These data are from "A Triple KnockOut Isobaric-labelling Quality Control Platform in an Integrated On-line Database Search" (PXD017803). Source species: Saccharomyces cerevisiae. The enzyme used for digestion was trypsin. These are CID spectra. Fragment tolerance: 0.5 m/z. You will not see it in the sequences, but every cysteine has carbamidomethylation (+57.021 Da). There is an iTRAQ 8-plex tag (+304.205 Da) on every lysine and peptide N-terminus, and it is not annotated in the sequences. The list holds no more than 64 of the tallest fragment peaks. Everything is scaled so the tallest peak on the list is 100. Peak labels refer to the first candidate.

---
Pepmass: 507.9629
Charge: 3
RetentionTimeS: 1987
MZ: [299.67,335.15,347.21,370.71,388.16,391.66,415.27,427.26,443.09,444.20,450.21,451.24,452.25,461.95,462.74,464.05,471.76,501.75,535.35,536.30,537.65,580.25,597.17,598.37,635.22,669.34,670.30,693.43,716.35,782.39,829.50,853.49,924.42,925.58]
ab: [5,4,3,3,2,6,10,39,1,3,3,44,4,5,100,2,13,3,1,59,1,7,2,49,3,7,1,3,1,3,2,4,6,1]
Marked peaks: 451.24 is y(1), 598.37 is y(2), 299.67 is y(2)²⁺, 669.34 is y(3), 335.15 is y(3)²⁺, 370.71 is y(4)²⁺, 444.20 is y(5)²⁺, 635.22 is b(3), 782.39 is b(4), 391.66 is b(4)²⁺, 853.49 is b(5), 427.26 is b(5)²⁺, 924.42 is b(6), 462.74 is b(6)²⁺, 536.30 is b(7)²⁺, 580.25 is y(2)-H2O, 452.25 is y(1) isotope, 670.30 is y(3) isotope, 925.58 is b(6) isotope
Call: CGIFAAFK
Chance of being right: 99%
Elemental formula: C57[13C]14H112N16[15N]2O16S | Monoisotopic mass: 1520.8635 Da | Share of listed intensity explained: 87% | Bond coverage: 5 of 7 | Measured neutral mass: 1520.867 Da | Order not shown by the fragments: C1-I3